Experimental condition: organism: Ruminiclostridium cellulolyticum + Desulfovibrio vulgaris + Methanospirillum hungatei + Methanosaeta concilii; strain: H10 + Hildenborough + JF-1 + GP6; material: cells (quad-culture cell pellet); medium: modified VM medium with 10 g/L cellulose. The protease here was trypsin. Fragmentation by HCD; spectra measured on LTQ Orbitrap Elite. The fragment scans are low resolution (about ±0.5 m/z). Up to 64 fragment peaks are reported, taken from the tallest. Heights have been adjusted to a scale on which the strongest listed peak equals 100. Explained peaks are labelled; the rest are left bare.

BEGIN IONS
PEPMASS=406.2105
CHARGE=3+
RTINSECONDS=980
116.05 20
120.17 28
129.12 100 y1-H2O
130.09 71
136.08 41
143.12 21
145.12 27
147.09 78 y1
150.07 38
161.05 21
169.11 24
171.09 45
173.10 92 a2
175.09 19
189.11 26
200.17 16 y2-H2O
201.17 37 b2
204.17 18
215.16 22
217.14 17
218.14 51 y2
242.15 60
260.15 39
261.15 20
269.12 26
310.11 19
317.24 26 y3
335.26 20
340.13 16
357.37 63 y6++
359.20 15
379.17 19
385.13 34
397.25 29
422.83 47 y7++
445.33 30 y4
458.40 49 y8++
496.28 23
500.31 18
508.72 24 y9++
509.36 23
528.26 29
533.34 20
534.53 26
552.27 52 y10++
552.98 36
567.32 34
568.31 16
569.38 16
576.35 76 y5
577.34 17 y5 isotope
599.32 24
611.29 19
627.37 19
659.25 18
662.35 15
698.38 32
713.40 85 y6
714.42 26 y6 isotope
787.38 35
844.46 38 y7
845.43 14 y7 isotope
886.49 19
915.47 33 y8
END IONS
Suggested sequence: ISTAMHMQVAK
Match probability: 99%
Also possible: none
Elemental formula: C51H89N15O15S2; Intensity explained: 45%; Bonds covered: 10 of 10; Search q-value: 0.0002; Protein match: DUF362 domain-containing protein (Ccel_0906, B8I8P5)